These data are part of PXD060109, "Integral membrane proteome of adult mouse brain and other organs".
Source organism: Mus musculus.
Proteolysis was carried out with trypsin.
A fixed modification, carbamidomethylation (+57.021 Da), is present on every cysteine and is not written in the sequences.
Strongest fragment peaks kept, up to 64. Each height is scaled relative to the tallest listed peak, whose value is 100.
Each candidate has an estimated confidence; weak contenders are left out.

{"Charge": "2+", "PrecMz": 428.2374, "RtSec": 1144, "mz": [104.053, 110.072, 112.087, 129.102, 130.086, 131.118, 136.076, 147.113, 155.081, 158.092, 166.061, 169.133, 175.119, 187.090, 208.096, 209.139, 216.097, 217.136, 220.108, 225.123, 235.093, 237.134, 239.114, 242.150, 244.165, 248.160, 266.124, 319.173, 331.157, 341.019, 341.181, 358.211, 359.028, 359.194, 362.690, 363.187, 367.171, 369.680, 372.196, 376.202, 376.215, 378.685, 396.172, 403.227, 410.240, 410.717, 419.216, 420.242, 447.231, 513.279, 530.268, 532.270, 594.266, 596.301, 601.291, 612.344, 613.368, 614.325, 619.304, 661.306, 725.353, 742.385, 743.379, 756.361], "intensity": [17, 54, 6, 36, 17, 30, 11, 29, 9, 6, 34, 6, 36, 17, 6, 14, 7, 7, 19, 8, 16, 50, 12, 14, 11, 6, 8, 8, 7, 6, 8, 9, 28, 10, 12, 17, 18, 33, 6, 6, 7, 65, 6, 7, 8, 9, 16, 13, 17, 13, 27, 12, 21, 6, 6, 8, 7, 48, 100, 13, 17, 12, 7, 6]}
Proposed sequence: LQTHQTK (prob. 99%)
Modified residues: none
Formula: C36H62N12O12
Monoisotopic mass: 854.4610 Da
Cleavages seen: 6 of 6
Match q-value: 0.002
From protein: ATP-sensitive inward rectifier potassium channel 10 (Kcnj10, Q9JM63)
Organism: Mus musculus
Precursor neutral mass: 854.460 Da
Peaks accounted for: y1 = 147.113 | y2 = 248.160 | y3 = 376.215 | y4 = 513.279 | y5 = 614.325 | y6 = 742.385 | b2 = 242.150 | y1-H2O = 129.102 | y1-NH3 = 130.086 | y3-H2O = 358.211 | y3-NH3 = 359.194 | y6-NH3 = 725.353 | y6-H2O++ = 362.690 | y6-NH3++ = 363.187 | b2-NH3 = 225.123 | internal-QTH = 367.171 | immonium H = 110.072